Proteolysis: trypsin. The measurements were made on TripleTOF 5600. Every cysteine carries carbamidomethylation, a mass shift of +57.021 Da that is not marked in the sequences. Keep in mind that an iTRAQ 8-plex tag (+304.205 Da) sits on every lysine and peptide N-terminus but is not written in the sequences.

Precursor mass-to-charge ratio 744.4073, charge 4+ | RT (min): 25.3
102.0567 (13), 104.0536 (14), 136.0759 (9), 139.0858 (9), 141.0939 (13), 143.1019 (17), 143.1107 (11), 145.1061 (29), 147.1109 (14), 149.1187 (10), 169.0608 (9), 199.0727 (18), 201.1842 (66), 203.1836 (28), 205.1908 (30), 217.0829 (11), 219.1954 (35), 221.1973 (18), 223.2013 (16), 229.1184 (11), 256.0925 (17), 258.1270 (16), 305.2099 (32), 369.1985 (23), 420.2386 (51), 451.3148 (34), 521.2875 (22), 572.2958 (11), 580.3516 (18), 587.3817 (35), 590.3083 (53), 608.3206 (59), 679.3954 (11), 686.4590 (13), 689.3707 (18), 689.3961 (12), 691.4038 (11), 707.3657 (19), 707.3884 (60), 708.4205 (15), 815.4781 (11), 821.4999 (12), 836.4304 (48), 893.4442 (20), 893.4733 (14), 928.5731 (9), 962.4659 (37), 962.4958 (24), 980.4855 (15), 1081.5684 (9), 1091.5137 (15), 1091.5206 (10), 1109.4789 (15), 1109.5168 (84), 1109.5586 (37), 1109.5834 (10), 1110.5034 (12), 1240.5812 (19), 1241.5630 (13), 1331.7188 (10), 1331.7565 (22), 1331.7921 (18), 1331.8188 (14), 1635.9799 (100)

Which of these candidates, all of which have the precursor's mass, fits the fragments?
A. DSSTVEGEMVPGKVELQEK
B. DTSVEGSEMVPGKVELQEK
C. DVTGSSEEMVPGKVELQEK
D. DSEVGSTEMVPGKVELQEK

Option B.

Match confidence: 99%
Fragment matches: 104.0536 -> M immonium | 199.0727 -> int(SE-H2O) | 217.0829 -> int(SE) | 229.1184 -> int(VE) | 305.2099 -> tag ion | 420.2386 -> b1 | 451.3148 -> y1 | 521.2875 -> b2 | 580.3516 -> y2 | 587.3817 -> int(PGK) | 590.3083 -> b3-H2O | 608.3206 -> b3 | 679.3954 -> a4 | 689.3707 -> b4-H2O | 691.4038 -> y3-NH3 | 707.3884 -> b4 | 708.4205 -> y3 | 821.4999 -> y4 | 836.4304 -> b5 | 893.4442 -> b6 | 928.5731 -> int(PGKVEL) | 962.4659 -> b7-H2O | 980.4855 -> b7 | 1091.5137 -> b8-H2O | 1109.5168 -> b8 | 1240.5812 -> b9 | 1635.9799 -> y9